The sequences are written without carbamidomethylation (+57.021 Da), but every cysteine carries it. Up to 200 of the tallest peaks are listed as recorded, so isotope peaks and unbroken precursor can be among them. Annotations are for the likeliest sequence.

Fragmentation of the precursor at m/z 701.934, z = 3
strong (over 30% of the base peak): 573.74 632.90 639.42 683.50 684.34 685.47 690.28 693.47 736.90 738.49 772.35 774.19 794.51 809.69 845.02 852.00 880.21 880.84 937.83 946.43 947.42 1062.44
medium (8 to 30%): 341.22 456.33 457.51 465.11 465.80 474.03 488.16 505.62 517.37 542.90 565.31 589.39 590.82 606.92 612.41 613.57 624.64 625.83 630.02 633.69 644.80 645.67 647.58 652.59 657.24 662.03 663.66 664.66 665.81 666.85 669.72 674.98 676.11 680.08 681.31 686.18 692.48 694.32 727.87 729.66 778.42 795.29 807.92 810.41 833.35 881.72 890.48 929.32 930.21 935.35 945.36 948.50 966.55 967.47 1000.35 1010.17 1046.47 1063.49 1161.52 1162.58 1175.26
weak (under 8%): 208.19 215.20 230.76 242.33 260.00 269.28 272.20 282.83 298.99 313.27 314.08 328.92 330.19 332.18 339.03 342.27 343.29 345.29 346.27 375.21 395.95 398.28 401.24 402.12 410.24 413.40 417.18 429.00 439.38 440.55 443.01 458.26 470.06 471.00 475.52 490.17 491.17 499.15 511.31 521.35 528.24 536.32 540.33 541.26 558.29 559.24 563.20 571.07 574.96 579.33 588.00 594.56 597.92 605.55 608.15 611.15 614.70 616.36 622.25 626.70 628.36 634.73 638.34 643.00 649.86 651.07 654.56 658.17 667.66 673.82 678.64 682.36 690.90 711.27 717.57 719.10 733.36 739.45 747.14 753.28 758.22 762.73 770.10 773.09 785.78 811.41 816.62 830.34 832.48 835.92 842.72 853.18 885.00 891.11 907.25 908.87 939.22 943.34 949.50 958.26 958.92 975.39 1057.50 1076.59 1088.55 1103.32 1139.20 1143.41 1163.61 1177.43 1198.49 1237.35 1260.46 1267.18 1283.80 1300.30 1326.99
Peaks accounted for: 589.39: y(5), 929.32: y(9), 664.66: y(12)++ +DHF, 693.47: y(13)++ +G, 736.90: y(14)++ +S, 794.51: y(15)++ +D, 852.00: y(16)++ +D, 880.84: y(17)++ +G, 937.83: y(18)++ +D, 625.83: y(18)+++, 966.55: y(19)++ +G, 644.80: y(19)+++, 1175.26: b(12), 729.66: b(15)++ +PEG, 692.48: b(14)-H2O++, 930.21: y(9) 13C
First choice: DGGDGDDSGDHFPEGGDANNR, 99%
Mods: none
Chemical formula: C81H114N28O39
Theoretical neutral mass: 2102.7798 Da
Backbone bonds with an ion: 11 of 20
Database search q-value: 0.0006
Neutral mass: 2102.780 Da
Residues whose order the peaks leave open: D1-G2, D10-F12, P13-G15, D17-R21

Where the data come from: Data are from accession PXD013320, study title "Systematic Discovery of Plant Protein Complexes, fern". The sample was taken from Ceratopteris richardii. Recorded for this sample: run type: fraction series; material: frond extract; extract: native extract, size exclusion chromatography. Digestion protease: trypsin. For these measurements the instrument was Orbitrap Fusion. Expect fragment mass errors of up to 0.5 m/z.